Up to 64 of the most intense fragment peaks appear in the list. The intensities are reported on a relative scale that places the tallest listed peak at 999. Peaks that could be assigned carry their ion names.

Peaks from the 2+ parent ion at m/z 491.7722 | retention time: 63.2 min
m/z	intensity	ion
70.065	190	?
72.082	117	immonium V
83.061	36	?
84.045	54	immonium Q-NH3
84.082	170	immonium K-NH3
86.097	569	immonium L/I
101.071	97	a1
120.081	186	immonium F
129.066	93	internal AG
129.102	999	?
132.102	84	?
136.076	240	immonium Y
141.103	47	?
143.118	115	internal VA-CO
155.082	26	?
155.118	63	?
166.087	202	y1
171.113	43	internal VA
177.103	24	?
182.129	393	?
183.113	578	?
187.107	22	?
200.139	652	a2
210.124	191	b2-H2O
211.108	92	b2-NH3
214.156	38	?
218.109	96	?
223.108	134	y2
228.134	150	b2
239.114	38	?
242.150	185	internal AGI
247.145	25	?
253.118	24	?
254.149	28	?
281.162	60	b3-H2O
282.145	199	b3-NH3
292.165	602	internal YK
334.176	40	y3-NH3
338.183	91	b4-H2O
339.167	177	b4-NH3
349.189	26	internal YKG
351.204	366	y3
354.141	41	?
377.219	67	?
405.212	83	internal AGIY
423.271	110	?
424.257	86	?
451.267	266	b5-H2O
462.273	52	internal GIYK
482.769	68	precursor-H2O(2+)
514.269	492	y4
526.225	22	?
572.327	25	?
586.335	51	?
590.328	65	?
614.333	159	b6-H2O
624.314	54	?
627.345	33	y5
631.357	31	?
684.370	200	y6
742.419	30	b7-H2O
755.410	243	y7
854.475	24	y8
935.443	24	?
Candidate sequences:
- QVAGIYKGF [firm]
Intensity explained: 66%; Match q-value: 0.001; Source protein: Breast cancer metastasis-suppressor 1 (BRMS1, Q9HCU9); Residues: 117-125; Measured neutral mass: 981.530 Da; Stretches of unproven order: none

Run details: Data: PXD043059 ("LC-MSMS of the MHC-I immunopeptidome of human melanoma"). The sample was prepared from Homo sapiens. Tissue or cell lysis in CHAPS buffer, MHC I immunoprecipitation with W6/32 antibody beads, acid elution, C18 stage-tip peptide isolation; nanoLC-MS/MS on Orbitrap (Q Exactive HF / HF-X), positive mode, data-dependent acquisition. Experimental condition: extract: MHC class I immunoprecipitated peptides. Protease digestion: not performed.